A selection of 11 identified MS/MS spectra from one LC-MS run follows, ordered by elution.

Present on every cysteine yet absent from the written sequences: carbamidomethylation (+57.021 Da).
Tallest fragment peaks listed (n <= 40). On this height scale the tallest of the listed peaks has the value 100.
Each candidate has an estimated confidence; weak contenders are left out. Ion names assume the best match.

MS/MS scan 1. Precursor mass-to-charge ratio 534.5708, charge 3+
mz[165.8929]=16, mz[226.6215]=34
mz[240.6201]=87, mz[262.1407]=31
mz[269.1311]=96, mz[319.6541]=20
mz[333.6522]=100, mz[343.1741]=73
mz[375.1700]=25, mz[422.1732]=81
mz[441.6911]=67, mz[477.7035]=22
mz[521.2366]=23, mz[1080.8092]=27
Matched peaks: 262.1407: y2+ +DK, 422.1732: y3+ +C, 521.2366: y4+ +V, 343.1741: b3+ +RAD, 240.6201: b4++ +H, 269.1311: b5++ +G, 333.6522: b6++ +E, 441.6911: b8++ +TD, 375.1700: b7-H2O++
Candidate: RADHGETDAQVCDK, 0.99
Chemical formula: C62H100N22O26S
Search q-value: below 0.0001
Source protein: Triosephosphate isomerase (tpiA, Q5LQ75)
Position in protein: 97-110

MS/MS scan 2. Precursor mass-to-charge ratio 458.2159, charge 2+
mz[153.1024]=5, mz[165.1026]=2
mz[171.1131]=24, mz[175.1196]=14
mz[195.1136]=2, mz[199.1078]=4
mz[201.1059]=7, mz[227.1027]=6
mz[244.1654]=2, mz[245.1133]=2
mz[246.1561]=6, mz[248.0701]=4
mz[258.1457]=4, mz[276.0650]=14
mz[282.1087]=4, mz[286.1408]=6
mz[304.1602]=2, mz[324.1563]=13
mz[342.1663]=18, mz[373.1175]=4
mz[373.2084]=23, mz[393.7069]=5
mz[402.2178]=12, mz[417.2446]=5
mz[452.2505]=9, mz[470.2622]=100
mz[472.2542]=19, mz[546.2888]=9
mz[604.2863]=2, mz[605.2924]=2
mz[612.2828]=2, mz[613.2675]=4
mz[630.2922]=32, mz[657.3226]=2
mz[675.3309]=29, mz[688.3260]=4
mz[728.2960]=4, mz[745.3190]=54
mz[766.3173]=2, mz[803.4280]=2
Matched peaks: 373.2084: y3+ +PEK, 470.2622: y4+ +P, 630.2922: y5+ +C, 745.3190: y6+ +D, 171.1131: b2+ +GI, 286.1408: b3+ +D, 452.2505: y4-H2O+, 612.2828: y5-H2O+, 613.2675: y5-NH3+, 728.2960: y6-NH3+, 153.1024: b2-H2O+, 258.1457: a3+, 195.1136: PP internal, 199.1078: PE-CO internal, 227.1027: PE internal, 248.0701: DC-CO internal, 276.0650: DC internal, 324.1563: PPE internal, 373.1175: DCP internal
Candidate: GIDCPPEK, 0.99
Chemical formula: C38H62N10O14S
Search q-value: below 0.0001
Source protein: Ribonuclease D (rnd, Q5LRG1)
Position in protein: 286-293
Probable co-eluting peptide: LKEEIER [z=2] - 175.1196: y1+, 304.1602: y2+, 417.2446: y3+, 546.2888: y4+, 675.3309: y5+, 803.4280: y6+

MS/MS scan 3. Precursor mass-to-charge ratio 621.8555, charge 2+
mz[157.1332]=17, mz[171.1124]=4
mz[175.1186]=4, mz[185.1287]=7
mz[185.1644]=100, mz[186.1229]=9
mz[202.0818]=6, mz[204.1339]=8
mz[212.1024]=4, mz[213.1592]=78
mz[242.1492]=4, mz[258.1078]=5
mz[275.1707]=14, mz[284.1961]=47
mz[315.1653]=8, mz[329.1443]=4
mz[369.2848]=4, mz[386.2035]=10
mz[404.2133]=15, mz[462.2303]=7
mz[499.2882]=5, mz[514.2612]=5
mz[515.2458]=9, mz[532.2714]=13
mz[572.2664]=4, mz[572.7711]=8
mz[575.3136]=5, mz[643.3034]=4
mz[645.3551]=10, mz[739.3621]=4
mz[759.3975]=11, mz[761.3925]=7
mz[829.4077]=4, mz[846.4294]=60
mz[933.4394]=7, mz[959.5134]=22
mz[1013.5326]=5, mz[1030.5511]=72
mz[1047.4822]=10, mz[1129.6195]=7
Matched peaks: 204.1339: y2+ +GK, 275.1707: y3+ +A, 404.2133: y4+ +E, 532.2714: y5+ +Q, 645.3551: y6+ +L, 759.3975: y7+ +N, 846.4294: y8+ +S, 959.5134: y9+ +I, 1030.5511: y10+ +A, 1129.6195: y11+ +V, 213.1592: b2+ +IV, 284.1961: b3+ +A, 186.1229: y2-H2O+, 386.2035: y4-H2O+, 514.2612: y5-H2O+, 515.2458: y5-NH3+, 829.4077: y8-NH3+, 1013.5326: y10-NH3+, 185.1644: a2+, 157.1332: AI-CO internal, 171.1124: VA internal, 185.1287: AI internal, 202.0818: SN internal, 242.1492: LQ internal, 258.1078: QE internal, 315.1653: ISN internal, 329.1443: QEA internal
Candidate: IVAISNLQEAGK, 0.99
Chemical formula: C54H95N15O18
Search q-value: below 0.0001
Source protein: C4-dicarboxylate transport transcriptional regulatory protein DctD (dctD-1, Q5LS76)
Position in protein: 268-279

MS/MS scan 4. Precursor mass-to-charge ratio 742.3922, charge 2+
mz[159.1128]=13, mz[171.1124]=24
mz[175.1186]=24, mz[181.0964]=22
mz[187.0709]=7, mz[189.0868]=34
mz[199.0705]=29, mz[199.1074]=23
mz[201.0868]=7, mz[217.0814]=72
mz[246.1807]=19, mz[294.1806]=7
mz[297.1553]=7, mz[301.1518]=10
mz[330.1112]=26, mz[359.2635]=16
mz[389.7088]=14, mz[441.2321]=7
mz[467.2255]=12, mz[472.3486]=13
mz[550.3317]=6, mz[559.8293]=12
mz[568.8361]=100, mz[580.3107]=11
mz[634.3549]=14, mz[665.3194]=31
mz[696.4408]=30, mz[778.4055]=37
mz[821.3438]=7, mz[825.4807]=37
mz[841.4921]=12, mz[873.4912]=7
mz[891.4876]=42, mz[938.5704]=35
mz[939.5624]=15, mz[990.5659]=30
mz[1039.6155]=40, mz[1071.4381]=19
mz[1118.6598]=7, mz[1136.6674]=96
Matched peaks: 246.1807: y2+ +VK, 359.2635: y3+ +L, 472.3486: y4+ +I, 696.4408: y6+ +SH, 825.4807: y7+ +E, 938.5704: y8+ +L, 1039.6155: y9+ +T, 1136.6674: y10+ +P, 568.8361: y10++, 634.3549: y11++ +M, 217.0814: b2+ +DT, 1118.6598: y10-H2O+, 559.8293: y10-H2O++, 199.0705: b2-H2O+, 330.1112: b3-H2O+, 189.0868: a2+, 171.1124: PT-CO internal, 181.0964: PT-H2O internal, 199.1074: PT internal, 441.2321: PTLE internal, 467.2255: LESH internal, 665.3194: PTLESH internal
Candidate: DTMPTLESHILVK, 0.99
Chemical formula: C65H110N16O21S
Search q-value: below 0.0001
Source protein: Oligopeptide ABC transporter, periplasmic oligopeptide-binding protein (SPO0706, Q5LVJ5)
Position in protein: 296-308

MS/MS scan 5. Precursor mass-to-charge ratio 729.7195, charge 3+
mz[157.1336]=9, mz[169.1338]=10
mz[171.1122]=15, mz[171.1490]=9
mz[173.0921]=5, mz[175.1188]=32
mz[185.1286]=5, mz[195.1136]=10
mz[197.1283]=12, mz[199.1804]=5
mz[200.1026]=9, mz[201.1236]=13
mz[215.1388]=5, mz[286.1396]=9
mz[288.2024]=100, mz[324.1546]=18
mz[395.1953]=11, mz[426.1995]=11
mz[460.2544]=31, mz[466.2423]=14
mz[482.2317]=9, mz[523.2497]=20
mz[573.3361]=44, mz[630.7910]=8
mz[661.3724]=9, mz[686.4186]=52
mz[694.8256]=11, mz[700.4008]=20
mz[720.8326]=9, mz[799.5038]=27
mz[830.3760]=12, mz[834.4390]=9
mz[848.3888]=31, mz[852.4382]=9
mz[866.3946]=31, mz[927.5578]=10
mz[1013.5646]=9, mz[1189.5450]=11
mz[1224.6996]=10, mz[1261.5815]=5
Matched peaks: 175.1188: y1+ +R, 288.2024: y2+ +I, 460.2544: y4+ +GD, 573.3361: y5+ +L, 686.4186: y6+ +I, 799.5038: y7+ +L, 927.5578: y8+ +Q, 1224.6996: y11+ +PEA, 661.3724: y12++ +P, 171.1122: b2+ +AV, 466.2423: b5+ +ASH, 866.3946: b9+, 482.2317: b10++ +P, 1189.5450: b12+ +PE, 630.7910: b13++ +A, 694.8256: b14++ +Q, 852.4382: y16-H2O++, 848.3888: b9-H2O+, 195.1136: PP internal, 200.1026: AQ internal, 286.1396: STP internal, 324.1546: PPE internal, 395.1953: PPEA internal, 426.1995: PEAQ internal, 523.2497: PPEAQ internal
Candidate: AVASHPDSTPPEAQLILGDIR, 0.99
Chemical formula: C95H155N27O32
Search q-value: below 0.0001
Source protein: S-adenosyl-L-methionine methyltransferase (SPO0562, Q5LVY3)
Position in protein: 72-92

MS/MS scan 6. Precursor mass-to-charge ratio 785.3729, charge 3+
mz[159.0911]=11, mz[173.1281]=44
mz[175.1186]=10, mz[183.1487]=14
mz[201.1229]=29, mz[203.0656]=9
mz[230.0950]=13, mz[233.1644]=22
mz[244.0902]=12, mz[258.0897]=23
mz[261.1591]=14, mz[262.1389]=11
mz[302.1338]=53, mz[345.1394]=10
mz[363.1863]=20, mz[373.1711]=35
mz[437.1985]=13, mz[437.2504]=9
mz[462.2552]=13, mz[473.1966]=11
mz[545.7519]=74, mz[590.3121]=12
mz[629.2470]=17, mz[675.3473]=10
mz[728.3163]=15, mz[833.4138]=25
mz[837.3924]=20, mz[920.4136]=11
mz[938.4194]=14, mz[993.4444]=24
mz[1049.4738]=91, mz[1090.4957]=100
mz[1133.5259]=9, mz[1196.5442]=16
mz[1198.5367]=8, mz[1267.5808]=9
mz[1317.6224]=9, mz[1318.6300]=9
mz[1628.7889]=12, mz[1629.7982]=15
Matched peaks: 262.1389: y2+ +DK, 363.1863: y3+ +T, 462.2552: y4+ +V, 590.3121: y5+ +Q, 833.4138: y7+ +GW, 993.4444: y8+ +C, 1090.4957: y9+ +P, 545.7519: y9++, 1317.6224: y12+ +GGL, 261.1591: b2+ +IF, 938.4194: b9+, 920.4136: b9-H2O+, 1133.5259: b12-H2O+, 233.1644: a2+, 173.1281: VT-CO internal, 201.1229: VT internal, 230.0950: PC-CO internal, 244.0902: GAD internal, 258.0897: PC internal, 345.1394: TGAD internal, 629.2470: PCGWQ internal, 728.3163: PCGWQV internal, 159.0911: imm. W, 1318.6300: y12+ iso1
Candidate: IFTGADFEGVGGLPCGWQVTDK, 0.90
Chemical formula: C106H156N26O33S
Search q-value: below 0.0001
Source protein: Carbon monoxide dehydrogenase, large subunit (coxL-1, Q5LT95)
Position in protein: 67-88

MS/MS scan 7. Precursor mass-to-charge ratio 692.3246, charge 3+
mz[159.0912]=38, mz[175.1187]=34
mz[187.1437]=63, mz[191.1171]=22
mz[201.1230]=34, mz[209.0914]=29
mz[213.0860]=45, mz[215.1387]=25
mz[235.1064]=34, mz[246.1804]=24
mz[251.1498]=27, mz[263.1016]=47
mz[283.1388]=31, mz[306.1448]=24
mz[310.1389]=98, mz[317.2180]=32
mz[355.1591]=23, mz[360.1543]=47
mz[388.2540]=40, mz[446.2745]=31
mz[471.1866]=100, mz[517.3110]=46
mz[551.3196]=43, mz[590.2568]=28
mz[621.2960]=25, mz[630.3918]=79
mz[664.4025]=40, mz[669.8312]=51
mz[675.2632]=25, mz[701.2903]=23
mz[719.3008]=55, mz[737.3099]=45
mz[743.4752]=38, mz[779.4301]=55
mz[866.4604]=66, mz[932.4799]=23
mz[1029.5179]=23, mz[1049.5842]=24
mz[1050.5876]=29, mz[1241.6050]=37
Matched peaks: 246.1804: y2+ +VK, 317.2180: y3+ +A, 388.2540: y4+ +A, 551.3196: y5+ +Y, 664.4025: y6+ +L, 779.4301: y7+ +D, 866.4604: y8+ +S, 1029.5179: y9+ +Y, 1241.6050: y11+ +PD, 669.8312: y12++ +P, 737.3099: b6+, 209.0914: b2-H2O+, 471.1866: b4-H2O+, 719.3008: b6-H2O+, 213.0860: PD internal, 235.1064: YA internal, 263.1016: FD internal, 306.1448: YAA internal, 310.1389: PPD internal, 360.1543: PFD internal, 675.2632: PPDYSD internal
Candidate: EPFDFTPPDYSDLYAAVK, 0.99
Chemical formula: C98H135N19O31
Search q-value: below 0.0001
Source protein: Polyribonucleotide nucleotidyltransferase (pnp, Q5LN23)
Position in protein: 235-252

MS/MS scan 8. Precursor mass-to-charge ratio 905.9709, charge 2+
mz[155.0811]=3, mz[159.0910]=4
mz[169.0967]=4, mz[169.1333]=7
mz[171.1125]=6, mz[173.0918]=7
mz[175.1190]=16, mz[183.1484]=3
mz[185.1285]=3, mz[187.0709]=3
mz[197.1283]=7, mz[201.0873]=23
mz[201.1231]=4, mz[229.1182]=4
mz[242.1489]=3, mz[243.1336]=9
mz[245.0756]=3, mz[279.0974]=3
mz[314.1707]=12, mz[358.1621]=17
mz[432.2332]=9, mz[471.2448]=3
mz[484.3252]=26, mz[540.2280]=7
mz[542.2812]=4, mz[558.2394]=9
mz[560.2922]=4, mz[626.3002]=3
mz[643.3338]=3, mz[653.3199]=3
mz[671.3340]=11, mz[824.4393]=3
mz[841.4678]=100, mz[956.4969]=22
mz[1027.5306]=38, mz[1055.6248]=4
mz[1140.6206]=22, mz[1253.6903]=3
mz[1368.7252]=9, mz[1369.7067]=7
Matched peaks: 175.1190: y1+ +R, 432.2332: y3+ +WA, 560.2922: y4+ +Q, 841.4678: y7+ +PAL, 956.4969: y8+ +D, 1027.5306: y9+ +A, 1140.6206: y10+ +L, 1253.6903: y11+ +L, 1368.7252: y12+ +D, 201.0873: b2+ +AE, 314.1707: b3+ +I, 558.2394: b5+ +ED, 542.2812: y4-H2O+, 824.4393: y7-NH3+, 540.2280: b5-H2O+, 653.3199: b6-H2O+, 173.0918: a2+, 169.0967: PA internal, 185.1285: LA internal, 187.0709: AD internal, 201.1231: DL-CO internal, 229.1182: DL internal, 242.1489: LQ internal, 243.1336: EI internal, 245.0756: ED internal, 358.1621: IED internal, 471.2448: IEDL internal, 159.0910: imm. W
Candidate: AEIEDLLADPALQWAR, 0.99
Chemical formula: C81H127N21O26
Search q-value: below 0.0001
Source protein: DNA topoisomerase 4 subunit A (parC, Q5LVH5)
Position in protein: 482-497

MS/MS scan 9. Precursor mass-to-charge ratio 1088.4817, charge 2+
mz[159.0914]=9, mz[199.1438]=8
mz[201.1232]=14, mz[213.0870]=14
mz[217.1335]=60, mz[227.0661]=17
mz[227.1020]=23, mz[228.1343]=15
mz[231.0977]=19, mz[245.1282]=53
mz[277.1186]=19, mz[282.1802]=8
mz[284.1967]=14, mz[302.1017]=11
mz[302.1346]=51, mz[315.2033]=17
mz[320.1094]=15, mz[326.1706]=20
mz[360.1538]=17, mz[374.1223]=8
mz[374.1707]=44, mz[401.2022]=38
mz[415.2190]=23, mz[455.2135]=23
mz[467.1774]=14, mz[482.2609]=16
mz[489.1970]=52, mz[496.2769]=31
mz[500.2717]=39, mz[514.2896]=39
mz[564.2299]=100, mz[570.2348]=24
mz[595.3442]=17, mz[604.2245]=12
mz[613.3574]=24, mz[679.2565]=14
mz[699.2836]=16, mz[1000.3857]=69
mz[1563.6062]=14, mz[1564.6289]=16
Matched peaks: 320.1094: y3+ +EDG, 467.1774: y4+ +F, 564.2299: y5+ +P, 679.2565: y6+ +D, 1563.6062: y13+, 199.1438: b2+ +VV, 500.2717: b5+ +TEA, 613.3574: b6+ +L, 302.1017: y3-H2O+, 282.1802: b3-H2O+, 482.2609: b5-H2O+, 595.3442: b6-H2O+, 302.1346: TEA internal, 326.1706: PEV internal, 360.1538: DPF internal, 374.1223: EDE internal, 374.1707: PFE internal, 401.2022: VTEA internal, 415.2190: TEAL internal, 455.2135: PEVE internal, 489.1970: DPFE internal, 699.2836: PEVEDE internal, 159.0914: imm. W
Candidate: VVTEALPEVEDEWDPFEDG, 0.90
Chemical formula: C97H138N20O37
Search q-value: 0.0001
Source protein: DNA polymerase III subunit gamma/tau (dnaX, Q5LML3)
Position in protein: 565-583

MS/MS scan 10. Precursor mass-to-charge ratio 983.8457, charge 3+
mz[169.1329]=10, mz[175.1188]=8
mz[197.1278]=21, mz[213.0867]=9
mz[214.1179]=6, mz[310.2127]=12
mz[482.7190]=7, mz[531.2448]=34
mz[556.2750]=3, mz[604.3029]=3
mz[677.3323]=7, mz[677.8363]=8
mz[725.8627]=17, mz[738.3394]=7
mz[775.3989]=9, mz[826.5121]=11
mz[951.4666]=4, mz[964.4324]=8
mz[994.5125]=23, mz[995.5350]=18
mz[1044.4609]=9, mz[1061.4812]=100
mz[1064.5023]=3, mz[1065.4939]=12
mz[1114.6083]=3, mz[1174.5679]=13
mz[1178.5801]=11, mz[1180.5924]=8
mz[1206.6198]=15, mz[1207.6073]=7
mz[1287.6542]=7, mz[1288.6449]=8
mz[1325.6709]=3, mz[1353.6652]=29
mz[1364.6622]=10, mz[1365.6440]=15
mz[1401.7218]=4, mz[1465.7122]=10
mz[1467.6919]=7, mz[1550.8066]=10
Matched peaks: 175.1188: y1+ +R, 738.3394: y6+, 964.4324: y8+ +PE, 482.7190: y8++, 1061.4812: y9+ +P, 531.2448: y9++, 1174.5679: y10+ +L, 1287.6542: y11+ +I, 994.5125: b9+, 1353.6652: b12+ +PDF, 677.3323: b12++, 725.8627: b13++ +P, 775.3989: b14++ +V, 1044.4609: y9-NH3+, 1325.6709: a12+, 169.1329: PV-CO internal, 197.1278: PV internal, 213.0867: DP internal, 310.2127: PVI internal, 556.2750: PDFPV internal, 677.8363: b12++ iso1
Candidate: VVDLTHTLDPDFPVIILPPEFGQCAR, 0.90
Chemical formula: C135H209N33O39S
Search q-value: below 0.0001
Source protein: Cyclase, putative (SPO1446, Q5LTG8)
Position in protein: 18-43

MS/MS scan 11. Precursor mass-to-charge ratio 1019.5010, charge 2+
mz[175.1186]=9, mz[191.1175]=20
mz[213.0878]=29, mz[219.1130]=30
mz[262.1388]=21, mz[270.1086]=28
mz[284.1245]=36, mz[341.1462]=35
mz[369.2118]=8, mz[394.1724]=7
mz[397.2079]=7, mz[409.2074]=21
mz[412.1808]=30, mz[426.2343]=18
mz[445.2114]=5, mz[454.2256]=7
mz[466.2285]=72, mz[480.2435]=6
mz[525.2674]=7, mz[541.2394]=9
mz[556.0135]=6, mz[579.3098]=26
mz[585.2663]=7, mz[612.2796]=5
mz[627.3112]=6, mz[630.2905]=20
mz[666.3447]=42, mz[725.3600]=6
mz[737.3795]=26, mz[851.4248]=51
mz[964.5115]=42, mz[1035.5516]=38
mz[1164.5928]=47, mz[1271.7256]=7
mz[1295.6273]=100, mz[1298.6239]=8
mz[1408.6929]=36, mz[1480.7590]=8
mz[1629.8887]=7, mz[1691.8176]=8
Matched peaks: 262.1388: y2+ +DK, 409.2074: y3+ +F, 466.2285: y4+ +G, 579.3098: y5+ +I, 666.3447: y6+ +S, 737.3795: y7+ +A, 851.4248: y8+ +N, 964.5115: y9+ +I, 1035.5516: y10+ +A, 1164.5928: y11+ +E, 1295.6273: y12+ +M, 1408.6929: y13+ +I, 1691.8176: y16+ +PDA, 219.1130: b2+ +FA, 630.2905: b7+, 541.2394: b6-H2O+, 612.2796: b7-H2O+, 725.3600: b8-H2O+, 191.1175: a2+, 213.0878: PD internal, 270.1086: GPD internal, 284.1245: PDA internal, 341.1462: AGPD internal, 397.2079: PDAI internal, 445.2114: AIME internal
Candidate: FAAGPDAIMEAINASIGFDK, 0.99
Chemical formula: C91H140N22O29S
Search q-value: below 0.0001
Source protein: Argininosuccinate lyase (argH, Q5LXC0)
Position in protein: 14-33

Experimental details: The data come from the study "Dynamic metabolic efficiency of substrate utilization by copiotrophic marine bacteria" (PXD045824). The study covers Alteromonas macleodii and Ruegeria pomeroyi DSS-3. The sample: strain: DSS-3; material: cells; medium: acetate. Proteolysis: trypsin. MS instrument: Orbitrap Fusion.